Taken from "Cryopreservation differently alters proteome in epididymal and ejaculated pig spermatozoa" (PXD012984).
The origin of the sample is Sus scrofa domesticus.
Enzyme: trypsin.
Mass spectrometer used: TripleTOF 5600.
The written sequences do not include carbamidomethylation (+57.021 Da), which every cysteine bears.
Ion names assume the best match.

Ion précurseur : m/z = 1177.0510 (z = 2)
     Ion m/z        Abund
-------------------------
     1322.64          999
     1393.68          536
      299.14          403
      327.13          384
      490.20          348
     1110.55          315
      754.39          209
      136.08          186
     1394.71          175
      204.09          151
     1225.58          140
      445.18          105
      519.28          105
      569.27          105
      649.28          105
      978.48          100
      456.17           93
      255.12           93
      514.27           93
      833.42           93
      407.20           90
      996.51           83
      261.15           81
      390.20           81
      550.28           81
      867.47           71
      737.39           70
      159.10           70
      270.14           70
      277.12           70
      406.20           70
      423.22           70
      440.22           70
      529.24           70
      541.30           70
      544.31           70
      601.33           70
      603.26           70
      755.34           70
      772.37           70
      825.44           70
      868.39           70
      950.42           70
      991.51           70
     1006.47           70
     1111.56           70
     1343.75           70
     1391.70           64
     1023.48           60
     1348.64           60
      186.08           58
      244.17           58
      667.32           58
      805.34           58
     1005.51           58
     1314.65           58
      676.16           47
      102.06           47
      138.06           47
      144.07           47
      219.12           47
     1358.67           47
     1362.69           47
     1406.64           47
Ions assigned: imm(E) 102.06, imm(Y) 136.08, a2 299.14, b2 327.13, internal YYL 440.22, internal PDNE 456.17, b3 490.20, internal YLEL 519.28, y6 754.39, y7 867.47, y8 996.51, y10 1225.58, y11 1322.64, y12 1393.68
Sequence: YYYLELDAPDNEIGFLFDR
Estimated probability: 99%
Precursor error: -3.2 ppm; Intensity explained: 48%; Backbone bonds with an ion: 8 of 18; Measured neutral mass: 2352.087 Da; Order not shown by the fragments: L4-D7, D10-N11, G14-R19